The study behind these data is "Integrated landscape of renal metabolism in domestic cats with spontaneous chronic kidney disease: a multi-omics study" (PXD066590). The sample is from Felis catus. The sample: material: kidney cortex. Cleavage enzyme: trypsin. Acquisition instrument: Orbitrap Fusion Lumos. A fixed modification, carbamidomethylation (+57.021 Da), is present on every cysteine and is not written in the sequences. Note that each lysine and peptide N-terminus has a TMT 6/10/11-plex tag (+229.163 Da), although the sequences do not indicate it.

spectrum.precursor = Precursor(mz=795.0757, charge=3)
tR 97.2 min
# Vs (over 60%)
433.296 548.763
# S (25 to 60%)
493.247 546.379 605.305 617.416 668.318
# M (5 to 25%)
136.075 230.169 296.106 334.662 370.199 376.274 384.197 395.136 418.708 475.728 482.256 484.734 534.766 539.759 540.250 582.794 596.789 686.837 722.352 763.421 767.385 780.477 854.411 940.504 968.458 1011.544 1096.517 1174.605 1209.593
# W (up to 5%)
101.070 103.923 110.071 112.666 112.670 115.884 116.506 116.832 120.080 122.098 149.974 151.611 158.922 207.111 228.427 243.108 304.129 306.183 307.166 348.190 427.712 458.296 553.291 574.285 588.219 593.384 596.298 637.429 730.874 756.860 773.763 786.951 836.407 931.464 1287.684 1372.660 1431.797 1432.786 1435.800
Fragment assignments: 376.274 y1 +K, 433.296 y2 +G, 546.379 y3 +I, 617.416 y4 +A, 780.477 y5 +Y, 940.504 y6 +C, 1011.544 y7 +A, 1174.605 y8 +Y, 1287.684 y9 +L, 482.256 b2 +DH, 553.291 b3 +A, 668.318 b4 +D, 334.662 b4++, 767.385 b5 +V, 384.197 b5++, 854.411 b6 +S, 427.712 b6++, 968.458 b7 +N, 484.734 b7++, 1096.517 b8 +Q, 548.763 b8++, 1209.593 b9 +L, 605.305 b9++, 1372.660 b10 +Y, 686.837 b10++, 722.352 b11++ +A, 836.407 b6-H2O, 418.708 b6-H2O++, 475.728 b7-H2O++, 539.759 b8-H2O++, 540.250 b8-NH3++, 596.298 b9-H2O++, 596.789 b9-NH3++, 243.108 int(NQ), 348.190 int(LYA), 395.136 int(YAC), 101.070 Imm-Q, 110.071 Imm-H, 136.075 Imm-Y, 230.169 tag ion
Top hit: DHADVSNQLYACYAIGK (prob. 99%)
Formula: C99[13C]8H165N25[15N]2O32S | Intensity explained: 79% | Backbone bonds with an ion: 15 of 16 | Organism: Felis catus | Observed mass: 2382.205 Da | Order taken from the database: D1-H2